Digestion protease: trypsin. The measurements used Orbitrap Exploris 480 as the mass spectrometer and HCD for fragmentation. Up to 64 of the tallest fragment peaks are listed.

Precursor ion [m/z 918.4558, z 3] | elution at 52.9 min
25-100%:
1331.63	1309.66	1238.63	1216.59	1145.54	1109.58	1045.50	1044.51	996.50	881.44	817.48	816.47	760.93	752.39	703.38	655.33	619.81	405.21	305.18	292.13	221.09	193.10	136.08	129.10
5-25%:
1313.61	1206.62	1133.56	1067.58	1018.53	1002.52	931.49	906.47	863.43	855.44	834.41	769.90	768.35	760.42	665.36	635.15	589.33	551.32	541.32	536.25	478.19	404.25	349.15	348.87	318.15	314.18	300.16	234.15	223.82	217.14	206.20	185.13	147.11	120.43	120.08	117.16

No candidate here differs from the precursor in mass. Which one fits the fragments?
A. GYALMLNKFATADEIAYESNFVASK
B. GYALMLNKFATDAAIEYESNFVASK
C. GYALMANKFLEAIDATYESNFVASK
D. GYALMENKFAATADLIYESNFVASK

C, which is GYALMANKFLEAIDATYESNFVASK. b and y ions that find a matching peak: 15 for A, 15 for B, 23 for C and 14 for D.

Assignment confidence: 99%
Identified fragments:
y1+: 147.11
y2+: 234.15
y3+: 305.18
y4+: 404.25
y5+: 551.32
y6+: 665.36
y7+: 752.39
y8+: 881.44
y9+: 1044.51
y10+: 1145.54
y11+: 1216.59
y12+: 1331.63
b2+: 221.09
b3+: 292.13
b4+: 405.21
b5+: 536.25
b9+: 996.50
b10+: 1109.58
b11+: 1238.63
b11++: 619.81
b12+: 1309.66
b12++: 655.33
b16++: 855.44
y1-H2O+: 129.10
y8-H2O+: 863.43
y12-H2O+: 1313.61
b13-NH3++: 703.38
a2+: 193.10
internal-AL: 185.13
internal-AID: 300.16
internal-SNF: 349.15
immonium F: 120.08
immonium Y: 136.08